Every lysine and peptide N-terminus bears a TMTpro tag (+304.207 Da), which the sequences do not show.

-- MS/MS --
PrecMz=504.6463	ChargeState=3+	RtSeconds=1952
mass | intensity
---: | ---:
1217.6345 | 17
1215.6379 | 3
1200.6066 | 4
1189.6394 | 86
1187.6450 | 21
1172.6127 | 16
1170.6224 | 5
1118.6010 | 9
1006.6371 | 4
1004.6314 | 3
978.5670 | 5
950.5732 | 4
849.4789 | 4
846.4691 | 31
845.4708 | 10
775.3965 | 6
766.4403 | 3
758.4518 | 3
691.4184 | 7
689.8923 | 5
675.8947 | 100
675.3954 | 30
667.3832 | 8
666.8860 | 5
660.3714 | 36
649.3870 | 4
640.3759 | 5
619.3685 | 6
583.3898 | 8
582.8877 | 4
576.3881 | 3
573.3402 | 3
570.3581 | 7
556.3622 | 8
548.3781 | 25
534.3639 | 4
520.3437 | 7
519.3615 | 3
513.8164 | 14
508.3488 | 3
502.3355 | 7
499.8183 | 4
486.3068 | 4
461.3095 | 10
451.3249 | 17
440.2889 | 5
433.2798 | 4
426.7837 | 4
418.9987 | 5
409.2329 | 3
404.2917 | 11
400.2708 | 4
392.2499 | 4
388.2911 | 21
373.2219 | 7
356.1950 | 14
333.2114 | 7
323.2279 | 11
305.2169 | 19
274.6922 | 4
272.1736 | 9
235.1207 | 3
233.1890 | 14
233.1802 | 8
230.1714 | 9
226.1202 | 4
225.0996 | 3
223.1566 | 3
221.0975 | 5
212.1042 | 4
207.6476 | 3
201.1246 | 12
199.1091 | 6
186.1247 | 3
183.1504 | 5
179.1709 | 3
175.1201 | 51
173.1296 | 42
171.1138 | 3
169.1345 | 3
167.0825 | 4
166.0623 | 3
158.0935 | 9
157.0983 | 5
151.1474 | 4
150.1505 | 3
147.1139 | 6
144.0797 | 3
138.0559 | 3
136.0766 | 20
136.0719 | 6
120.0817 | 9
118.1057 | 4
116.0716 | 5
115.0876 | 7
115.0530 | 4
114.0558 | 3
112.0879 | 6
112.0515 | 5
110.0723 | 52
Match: KDSSLPTR
Est. probability: 90%
Other candidates: none close
Mods: only the fixed ones | Elemental formula: C53[13C]14H116N14[15N]4O20 | Calculated monoisotopic mass: 1510.8964 Da | Cleavages seen: 6 of 7 | Species: Mus musculus | Measured neutral mass: 1510.917 Da
Peak annotations:
imm R-NH3: 112.0879
y_1-NH3: 158.0935
y_1: 175.1201
cleaved tag: 305.2169
y_3-NH3: 356.1950
y_3: 373.2219
y_4: 486.3068
b_4²⁺: 513.8164
b_5²⁺: 570.3581
y_5: 573.3402
y_6: 660.3714
y_7: 775.3965

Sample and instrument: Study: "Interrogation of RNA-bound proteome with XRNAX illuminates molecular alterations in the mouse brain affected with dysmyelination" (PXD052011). The sample was sourced from Mus musculus. The study used XRNAX RNA-protein interactome capture after UV crosslinking of mouse brain homogenates to profile RNA-bound proteins in dysmyelinated (shiverer) brain compared with wild type, alongside whole brain proteomics. Homogenization by cryo-pulverization or Dounce homogenization was also compared. Samples were TMT-multiplexed, so each run holds several conditions. Sample conditions: material: whole brain. Digestion protease: trypsin. Instrument: Q Exactive HF-X, HCD.